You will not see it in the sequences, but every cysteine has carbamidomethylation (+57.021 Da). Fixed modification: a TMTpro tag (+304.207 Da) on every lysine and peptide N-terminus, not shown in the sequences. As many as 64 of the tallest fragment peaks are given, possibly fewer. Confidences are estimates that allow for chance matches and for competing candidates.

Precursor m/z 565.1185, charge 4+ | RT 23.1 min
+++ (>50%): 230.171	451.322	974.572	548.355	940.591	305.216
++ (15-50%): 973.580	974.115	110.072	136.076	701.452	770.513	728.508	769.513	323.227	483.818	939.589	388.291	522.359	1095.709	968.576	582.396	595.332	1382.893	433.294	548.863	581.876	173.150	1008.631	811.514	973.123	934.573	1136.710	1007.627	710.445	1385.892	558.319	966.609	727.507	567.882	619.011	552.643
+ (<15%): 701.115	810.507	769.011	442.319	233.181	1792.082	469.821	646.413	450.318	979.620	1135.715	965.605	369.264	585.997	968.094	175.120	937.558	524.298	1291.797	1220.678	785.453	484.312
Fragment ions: {"y1 +K": 451.322, "y2²⁺ +K": 442.319, "y4 +PD": 1095.709, "y4²⁺": 548.355, "y6²⁺ +PV": 646.413, "b1²⁺ +K": 369.264, "b2²⁺ +Q": 433.294, "b3 +T": 966.609, "b3²⁺": 483.818, "b5²⁺ +PV": 581.876, "whole tag": 305.216}
Match: KQTPVPDKK (very high)
Modifications: only the fixed ones | Calculated monoisotopic mass: 2256.4312 Da | Intensity explained: 21% | Backbone bonds with an ion: 6 of 8

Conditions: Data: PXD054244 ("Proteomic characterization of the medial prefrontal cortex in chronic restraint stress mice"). Source species: Mus musculus. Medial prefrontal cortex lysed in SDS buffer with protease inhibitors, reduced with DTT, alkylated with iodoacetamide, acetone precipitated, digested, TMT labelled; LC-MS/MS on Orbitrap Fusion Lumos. Sample details: material: medial prefrontal cortex. Proteolytic enzyme: trypsin. Measurements were performed with Orbitrap Fusion Lumos as the instrument.